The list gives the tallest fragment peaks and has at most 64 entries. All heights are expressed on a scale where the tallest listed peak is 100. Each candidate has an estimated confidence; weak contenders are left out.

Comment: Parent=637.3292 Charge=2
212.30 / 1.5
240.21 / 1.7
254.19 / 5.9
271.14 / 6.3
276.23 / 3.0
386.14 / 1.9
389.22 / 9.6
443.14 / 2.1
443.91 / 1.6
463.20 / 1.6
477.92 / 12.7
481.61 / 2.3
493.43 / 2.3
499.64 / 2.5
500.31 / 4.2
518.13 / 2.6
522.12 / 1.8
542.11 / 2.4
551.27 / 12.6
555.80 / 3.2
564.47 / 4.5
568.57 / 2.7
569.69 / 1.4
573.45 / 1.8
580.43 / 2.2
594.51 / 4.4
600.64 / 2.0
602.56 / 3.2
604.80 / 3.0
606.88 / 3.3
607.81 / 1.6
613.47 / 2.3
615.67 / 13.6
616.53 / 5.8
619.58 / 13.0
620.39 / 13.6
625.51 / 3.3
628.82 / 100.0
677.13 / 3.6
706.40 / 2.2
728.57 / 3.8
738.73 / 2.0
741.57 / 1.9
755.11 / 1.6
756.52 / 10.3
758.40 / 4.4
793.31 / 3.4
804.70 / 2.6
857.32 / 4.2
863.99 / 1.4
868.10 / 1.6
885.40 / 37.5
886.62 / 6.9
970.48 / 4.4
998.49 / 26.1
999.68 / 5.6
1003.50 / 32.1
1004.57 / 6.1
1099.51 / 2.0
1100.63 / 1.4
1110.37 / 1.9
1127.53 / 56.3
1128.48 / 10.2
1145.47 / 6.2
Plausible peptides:
1. NRPLSGMELEK (0.99)
PTMs: none; Molecular formula: C53H92N16O18S; Matched intensity: 48%; Backbone bonds with an ion: 8 of 10; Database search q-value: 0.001; Protein's organism: Mus musculus; Residues the ladder does not order: P3-L4, G6-M7
Marked peaks: b2-NH3 (254.19); b2 (271.14); y2 (276.23); y3 (389.22); y4-H2O (500.31); y4 (518.13); b5-NH3 (551.27); y10(2+) (580.43); y6 (706.40); b7 (756.52); y7 (793.31); b8 (885.40); a9 (970.48); b9 (998.49); b9+i (999.68); y9 (1003.50); y9+i (1004.57); b10 (1127.53); b10+i (1128.48)

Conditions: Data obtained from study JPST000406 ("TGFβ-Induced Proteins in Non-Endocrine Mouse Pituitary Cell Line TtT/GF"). Sample source (organism): Mus musculus. The enzyme used for digestion was trypsin. Data acquired on LTQ Orbitrap. Expect fragment mass errors of up to 0.5 m/z.